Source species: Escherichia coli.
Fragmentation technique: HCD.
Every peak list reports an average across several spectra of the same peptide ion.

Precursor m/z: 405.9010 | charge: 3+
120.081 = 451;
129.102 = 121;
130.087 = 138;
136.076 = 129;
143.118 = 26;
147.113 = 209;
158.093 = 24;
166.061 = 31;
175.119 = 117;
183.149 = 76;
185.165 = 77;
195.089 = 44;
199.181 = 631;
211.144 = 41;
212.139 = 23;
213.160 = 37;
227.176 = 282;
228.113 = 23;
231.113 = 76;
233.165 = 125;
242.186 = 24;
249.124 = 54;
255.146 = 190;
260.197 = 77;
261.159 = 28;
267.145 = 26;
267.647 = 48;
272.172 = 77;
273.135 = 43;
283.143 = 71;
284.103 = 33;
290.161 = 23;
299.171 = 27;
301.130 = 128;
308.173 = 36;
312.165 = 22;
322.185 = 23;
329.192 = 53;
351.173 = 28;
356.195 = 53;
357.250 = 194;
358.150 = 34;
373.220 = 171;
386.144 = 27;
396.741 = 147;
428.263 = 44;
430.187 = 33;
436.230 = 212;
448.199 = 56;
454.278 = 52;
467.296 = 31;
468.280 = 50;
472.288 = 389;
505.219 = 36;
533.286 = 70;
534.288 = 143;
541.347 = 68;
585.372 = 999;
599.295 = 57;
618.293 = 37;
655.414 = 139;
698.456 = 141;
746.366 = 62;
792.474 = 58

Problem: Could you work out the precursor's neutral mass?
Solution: Subtract 1.00728 from the m/z and multiply the result by 3: 1214.681 Da.

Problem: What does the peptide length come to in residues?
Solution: Length: 10 residues.

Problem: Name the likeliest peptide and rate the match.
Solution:
- LFYHGIQPLK [99%]

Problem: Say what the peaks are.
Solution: 120.08 is Imm-F, 436.23 is internal HGIQ, 147.11 is y1, 357.25 is y3, 396.74 is y7++, 655.41 is y6, 130.09 is y1-NH3, 136.08 is Imm-Y, 233.17 is a2, 129.10 is y1-H2O, 260.20 is y2, 792.47 is y7, 448.20 is internal FYH, 468.28 is y4-NH3, 308.17 is internal HGI, 505.22 is internal FYHG, 358.15 is internal YHG, 467.30 is y4-H2O, 261.16 is b2, 299.17 is internal GIQ, 242.19 is y2-H2O

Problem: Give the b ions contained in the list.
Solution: b2.

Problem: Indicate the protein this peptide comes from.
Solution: Alpha-ketoglutarate-dependent dioxygenase AlkB (alkB, P05050), residues 184 to 193.

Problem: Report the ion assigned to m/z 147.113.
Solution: m/z 147.113 is due to y1, that is, the last residue (K), charge 1+.

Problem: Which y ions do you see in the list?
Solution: y1, y2, y3, y6 and y7.